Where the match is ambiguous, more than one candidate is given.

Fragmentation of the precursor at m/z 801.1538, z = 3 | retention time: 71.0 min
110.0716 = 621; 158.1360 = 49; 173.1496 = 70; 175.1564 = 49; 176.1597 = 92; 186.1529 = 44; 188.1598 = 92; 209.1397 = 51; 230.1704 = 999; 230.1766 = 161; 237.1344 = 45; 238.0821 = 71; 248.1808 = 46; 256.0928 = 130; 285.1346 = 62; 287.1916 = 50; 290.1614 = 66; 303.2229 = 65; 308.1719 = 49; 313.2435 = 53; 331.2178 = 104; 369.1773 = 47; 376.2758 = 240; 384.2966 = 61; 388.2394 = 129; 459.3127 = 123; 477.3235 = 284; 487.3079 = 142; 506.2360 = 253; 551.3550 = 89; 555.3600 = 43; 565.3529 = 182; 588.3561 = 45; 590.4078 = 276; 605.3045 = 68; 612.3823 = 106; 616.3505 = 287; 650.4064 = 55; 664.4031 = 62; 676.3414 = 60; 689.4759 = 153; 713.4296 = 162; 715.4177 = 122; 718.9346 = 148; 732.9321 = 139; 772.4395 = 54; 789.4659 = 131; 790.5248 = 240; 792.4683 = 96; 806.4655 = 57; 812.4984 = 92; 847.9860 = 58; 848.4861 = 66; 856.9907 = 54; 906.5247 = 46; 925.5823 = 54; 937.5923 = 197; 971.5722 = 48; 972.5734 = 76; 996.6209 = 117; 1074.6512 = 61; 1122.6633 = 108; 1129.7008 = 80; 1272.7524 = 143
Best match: [TMT6plex]-TGVEVGK[TMT6plex]PTHFTVLTK[TMT6plex]
Chance of being right: 0.99
Alternative assignments: nothing close
Precursor mass error: +1.9 ppm; Backbone bonds with an ion: 15 of 15; From protein: Filamin-C (FLNC, Q14315)
Assigned peaks: 376.2758 (y(1)) | 477.3235 (y(2)) | 590.4078 (y(3)) | 689.4759 (y(4)) | 790.5248 (y(5)) | 937.5923 (y(6)) | 1074.6512 (y(7)) | 588.3561 (y(8)^2) | 1272.7524 (y(9)) | 331.2178 (b(1)) | 388.2394 (b(2)) | 487.3079 (b(3)) | 616.3505 (b(4)) | 715.4177 (b(5)) | 772.4395 (b(6)) | 1129.7008 (b(7)) | 565.3529 (b(7)^2) | 664.4031 (b(9)^2) | 732.9321 (b(10)^2) | 806.4655 (b(11)^2) | 856.9907 (b(12)^2) | 906.5247 (b(13)^2) | 287.1916 (y(3)-17^2) | 847.9860 (b(12)-18^2) | 303.2229 (a(1)) | 459.3127 (a(3)) | 285.1346 (int. HF) | 110.0716 (imm H) | 230.1704 (tag ion) | 848.4861 (b(12)-18^2+i)

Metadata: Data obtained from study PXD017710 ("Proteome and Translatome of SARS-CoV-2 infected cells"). Origin (species): Homo sapiens. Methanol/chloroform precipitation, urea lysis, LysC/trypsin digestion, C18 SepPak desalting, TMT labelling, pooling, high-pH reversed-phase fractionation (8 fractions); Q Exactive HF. Sample conditions: run type: fraction series; material: cells; fraction: 8. The protease used was trypsin. The instrument was Q Exactive HF, and the fragmentation method was HCD.